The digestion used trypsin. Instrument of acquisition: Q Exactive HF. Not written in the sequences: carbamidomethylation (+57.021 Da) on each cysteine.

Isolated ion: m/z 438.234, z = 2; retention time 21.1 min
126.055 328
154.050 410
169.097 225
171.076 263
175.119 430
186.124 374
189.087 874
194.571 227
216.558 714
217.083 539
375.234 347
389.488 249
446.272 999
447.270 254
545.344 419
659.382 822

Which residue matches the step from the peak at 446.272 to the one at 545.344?
It works out to 99.072, which fits valine (V) (residue mass 99.068).

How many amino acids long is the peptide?
8 residues in total.

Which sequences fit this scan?
SENVAVTR
Assignment confidence: 99%
Also possible: none

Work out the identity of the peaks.
  175.119 y_1+
  375.234 y_3+
  446.272 y_4+
  545.344 y_5+
  659.382 y_6+
  217.083 b_2+
  189.087 a_2+

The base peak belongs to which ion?
The identity of the m/z 446.272 peak is y_4+: the last 4 residues (AVTR), charge 1+.

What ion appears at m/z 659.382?
Peak m/z 659.382 -> y_6+: the last 6 residues (NVAVTR), charge 1+.

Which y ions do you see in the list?
y1, y3, y4, y5 and y6.